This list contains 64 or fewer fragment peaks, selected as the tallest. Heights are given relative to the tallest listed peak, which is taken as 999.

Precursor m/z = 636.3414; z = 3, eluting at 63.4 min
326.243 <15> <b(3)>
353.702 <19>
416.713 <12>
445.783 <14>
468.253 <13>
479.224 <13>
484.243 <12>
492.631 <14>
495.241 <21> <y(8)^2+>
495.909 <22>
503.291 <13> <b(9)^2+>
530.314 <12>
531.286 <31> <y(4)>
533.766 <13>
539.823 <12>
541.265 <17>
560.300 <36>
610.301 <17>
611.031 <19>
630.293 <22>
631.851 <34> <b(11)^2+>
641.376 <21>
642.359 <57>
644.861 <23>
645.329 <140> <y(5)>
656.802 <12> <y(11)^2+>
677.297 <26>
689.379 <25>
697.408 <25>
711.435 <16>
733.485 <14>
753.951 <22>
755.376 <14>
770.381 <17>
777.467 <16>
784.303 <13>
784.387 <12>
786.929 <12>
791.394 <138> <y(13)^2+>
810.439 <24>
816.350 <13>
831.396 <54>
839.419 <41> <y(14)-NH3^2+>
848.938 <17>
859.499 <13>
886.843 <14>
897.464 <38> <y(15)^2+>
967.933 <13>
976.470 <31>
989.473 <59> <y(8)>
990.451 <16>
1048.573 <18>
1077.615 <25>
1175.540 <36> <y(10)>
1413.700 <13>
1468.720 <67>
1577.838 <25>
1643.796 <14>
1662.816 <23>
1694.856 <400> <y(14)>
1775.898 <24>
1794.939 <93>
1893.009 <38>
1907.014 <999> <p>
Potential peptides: {"LVLIRHGESAWNLENR": 0.99}
Modified residues: none
Calculated mass: 1906.0173 Da
Mass error: -7.8 ppm
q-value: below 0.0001
Taxon: Homo sapiens
Precursor neutral mass: 1906.002 Da

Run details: Sample source (organism): Homo sapiens. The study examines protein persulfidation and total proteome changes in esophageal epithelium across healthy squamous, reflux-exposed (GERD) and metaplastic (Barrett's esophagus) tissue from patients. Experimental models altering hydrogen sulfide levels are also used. The sample: material: esophageal biopsy. Protease used: trypsin. Instrument of acquisition: timsTOF Pro 2.